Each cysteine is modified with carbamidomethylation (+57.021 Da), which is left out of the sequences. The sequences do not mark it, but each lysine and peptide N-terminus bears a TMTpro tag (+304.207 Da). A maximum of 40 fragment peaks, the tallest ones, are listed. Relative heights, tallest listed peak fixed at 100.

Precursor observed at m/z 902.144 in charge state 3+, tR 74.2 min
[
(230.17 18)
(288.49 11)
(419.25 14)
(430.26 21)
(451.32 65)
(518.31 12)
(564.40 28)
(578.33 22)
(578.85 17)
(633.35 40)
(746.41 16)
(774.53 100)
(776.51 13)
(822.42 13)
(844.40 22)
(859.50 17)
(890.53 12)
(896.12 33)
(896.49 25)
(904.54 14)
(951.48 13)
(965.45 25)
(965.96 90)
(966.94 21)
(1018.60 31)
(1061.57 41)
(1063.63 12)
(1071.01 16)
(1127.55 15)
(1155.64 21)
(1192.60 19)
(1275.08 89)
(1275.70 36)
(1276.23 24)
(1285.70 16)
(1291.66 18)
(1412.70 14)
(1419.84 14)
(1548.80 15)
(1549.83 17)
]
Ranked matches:
1. NVDLLSDMVQEHDEPILK via the M+1 peak	low, 55%
2. NVDLLSDMVQ(deam)EHDEPILK	very low, 30%
Precursor neutral mass: 2703.410 Da (M+1 peak)
Peaks accounted for, assuming the first:
451.32	y_1
564.40	y_2
774.53	y_4
1018.60	y_6
578.33	y_7^2+
419.25	b_1
633.35	b_3
859.50	b_5
1061.57	b_7
1192.60	b_8
1291.66	b_9
1548.80	b_11
965.45	b_14^2+
896.12	parent-NH3^3+
965.96	b_14^2+ M+1

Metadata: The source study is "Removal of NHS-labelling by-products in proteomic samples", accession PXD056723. Species listed for the study: Homo sapiens and Bos taurus. The study develops a post-labelling treatment to reverse over-labelling of serine, threonine and tyrosine residues by NHS-ester isobaric (TMT) reagents, aiming to improve identification and quantitation. A BSA/casein digest was treated with methanol, ammonium hydroxide, hydroxylamine or methylamine, and TMTpro-labelled Expi293 human cell peptides were quenched with Tris, hydroxylamine or methylamine, then pooled and phospho-enriched to test compatibility with phosphopeptides. Conditions of this sample: strain: Expi293; material: cell line tryptic peptides; treatment: Tris quench. Proteins were subjected to digestion with trypsin. How were the spectra acquired? On Orbitrap Ascend, using HCD.